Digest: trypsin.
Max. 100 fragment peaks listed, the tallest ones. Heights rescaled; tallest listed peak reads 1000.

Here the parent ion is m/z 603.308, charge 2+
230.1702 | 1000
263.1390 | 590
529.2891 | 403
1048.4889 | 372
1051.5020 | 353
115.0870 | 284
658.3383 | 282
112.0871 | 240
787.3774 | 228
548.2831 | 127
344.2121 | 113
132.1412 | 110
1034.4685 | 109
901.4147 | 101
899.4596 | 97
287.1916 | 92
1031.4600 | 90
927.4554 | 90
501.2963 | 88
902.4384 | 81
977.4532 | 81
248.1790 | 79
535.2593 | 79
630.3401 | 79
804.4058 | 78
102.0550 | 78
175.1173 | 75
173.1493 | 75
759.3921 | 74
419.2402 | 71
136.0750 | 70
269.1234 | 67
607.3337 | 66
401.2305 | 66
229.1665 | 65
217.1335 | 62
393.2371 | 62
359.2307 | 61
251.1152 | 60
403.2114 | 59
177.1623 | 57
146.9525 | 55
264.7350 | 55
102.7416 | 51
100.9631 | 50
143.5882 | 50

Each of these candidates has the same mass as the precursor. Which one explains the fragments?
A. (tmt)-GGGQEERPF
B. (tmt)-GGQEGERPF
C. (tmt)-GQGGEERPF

Final answer: A, (tmt)-GGGQEERPF. Matching the b and y ions to the spectrum gives 9 for A, 7 for B and 7 for C.

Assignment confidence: 0.99
Peak assignments:
263.1390 → y(2)
419.2402 → y(3)
548.2831 → y(4)
287.1916 → b(1)
344.2121 → b(2)
401.2305 → b(3)
529.2891 → b(4)
658.3383 → b(5)
787.3774 → b(6)
901.4147 → y(8)-H2O
501.2963 → a(4)
630.3401 → a(5)
102.0550 → immonium E
112.0871 → immonium R-NH3
230.1702 → tag ion